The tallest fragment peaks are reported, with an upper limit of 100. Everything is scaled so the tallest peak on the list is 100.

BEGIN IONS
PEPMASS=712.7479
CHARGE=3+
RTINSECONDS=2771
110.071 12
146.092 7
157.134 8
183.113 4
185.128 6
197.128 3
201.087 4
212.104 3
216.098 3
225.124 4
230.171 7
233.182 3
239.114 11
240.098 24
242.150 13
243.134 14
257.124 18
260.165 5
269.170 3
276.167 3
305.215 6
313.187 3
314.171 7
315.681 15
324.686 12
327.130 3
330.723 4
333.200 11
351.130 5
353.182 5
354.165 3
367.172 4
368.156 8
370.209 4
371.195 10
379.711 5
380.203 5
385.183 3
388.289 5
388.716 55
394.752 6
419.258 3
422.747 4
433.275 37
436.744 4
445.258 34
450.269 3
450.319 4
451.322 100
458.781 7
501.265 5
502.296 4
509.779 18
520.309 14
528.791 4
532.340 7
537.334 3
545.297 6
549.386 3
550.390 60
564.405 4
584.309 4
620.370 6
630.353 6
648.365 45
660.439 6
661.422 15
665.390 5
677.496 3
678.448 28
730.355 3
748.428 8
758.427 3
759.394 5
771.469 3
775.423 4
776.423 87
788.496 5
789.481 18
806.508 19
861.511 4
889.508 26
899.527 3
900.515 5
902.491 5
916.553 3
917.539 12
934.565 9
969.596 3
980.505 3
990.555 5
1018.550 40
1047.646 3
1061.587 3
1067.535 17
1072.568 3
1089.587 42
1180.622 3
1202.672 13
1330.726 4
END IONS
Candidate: (tmtpro)-QSQQLEALQQQVK(tmtpro) (confidence 0.99)
Elemental formula: C80[13C]14H160N22[15N]4O29
Explained intensity: 65%
From protein: Ankycorbin (RAI14, Q9P0K7)
Position in protein: 914-926
Species: Homo sapiens
Measured neutral mass: 2135.222 Da
Assigned peaks:
int(AL-CO) 157.134
int(AL) 185.128
int(EA) 201.087
int(SQ) 216.098
int(LE-H2O) 225.124
int(QL) 242.150
int(LE) 243.134
int(QQ) 257.124
cleaved tag 305.215
int(ALQ) 313.187
int(LEA) 314.171
int(QLE-H2O) 353.182
int(QQL) 370.209
int(QLE) 371.195
int(QQQ) 385.183
b1+ 433.275
y1+ 451.322
b2-H2O+ 502.296
b2+ 520.309
y2+ 550.390
a3+ 620.370
b3-H2O+ 630.353
b3+ 648.365
y3-H2O+ 660.439
y3-NH3+ 661.422
y3+ 678.448
a4+ 748.428
b4-NH3+ 759.394
b4+ 776.423
y4-H2O+ 788.496
y4-NH3+ 789.481
y4+ 806.508
a5+ 861.511
b5+ 889.508
y5-NH3+ 917.539
y5+ 934.565
a6+ 990.555
b6+ 1018.550
y6+ 1047.646
a7+ 1061.587
b7-NH3+ 1072.568
b7+ 1089.587
b8+ 1202.672
b9+ 1330.726

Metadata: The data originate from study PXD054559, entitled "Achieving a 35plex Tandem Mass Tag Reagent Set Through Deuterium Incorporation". Species sampled: Homo sapiens. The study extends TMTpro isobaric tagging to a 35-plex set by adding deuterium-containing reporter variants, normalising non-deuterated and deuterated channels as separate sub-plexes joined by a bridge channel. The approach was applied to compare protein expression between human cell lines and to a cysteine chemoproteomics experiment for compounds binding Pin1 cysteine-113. Recorded for this sample: material: cells. Digest: trypsin. These are HCD spectra.